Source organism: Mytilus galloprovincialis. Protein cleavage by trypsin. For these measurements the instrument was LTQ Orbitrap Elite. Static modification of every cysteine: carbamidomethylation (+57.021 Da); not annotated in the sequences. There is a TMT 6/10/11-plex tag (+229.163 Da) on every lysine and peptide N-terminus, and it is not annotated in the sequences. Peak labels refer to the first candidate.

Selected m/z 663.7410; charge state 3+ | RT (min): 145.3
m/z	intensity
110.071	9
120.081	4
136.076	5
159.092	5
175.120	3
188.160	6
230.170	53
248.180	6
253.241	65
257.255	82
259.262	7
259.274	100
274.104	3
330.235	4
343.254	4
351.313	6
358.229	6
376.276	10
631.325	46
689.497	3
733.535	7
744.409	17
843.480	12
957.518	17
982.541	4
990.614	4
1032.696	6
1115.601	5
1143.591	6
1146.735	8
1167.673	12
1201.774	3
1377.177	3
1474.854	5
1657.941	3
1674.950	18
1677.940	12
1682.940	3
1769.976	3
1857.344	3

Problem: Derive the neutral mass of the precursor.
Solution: Take the m/z, subtract 1.00728, multiply what remains by 3, and you get 1988.201 Da.

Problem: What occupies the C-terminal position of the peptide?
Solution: Lysine, K.

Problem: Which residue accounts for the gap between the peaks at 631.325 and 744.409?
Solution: Subtraction gives 113.084, which matches the residue mass of leucine or isoleucine (L/I) (113.084).

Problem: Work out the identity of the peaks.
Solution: imm W 159.092, cleaved tag 230.170, internal SAD 274.104, a1 330.235, b1 358.229, y1 376.276, b4 631.325, y2 733.535, b5 744.409, b6 843.480, b7 957.518, y4 1032.696, a8 1115.601, b8 1143.591, y5 1146.735

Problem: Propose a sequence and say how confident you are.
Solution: QSADIVNWLKK, probability 99%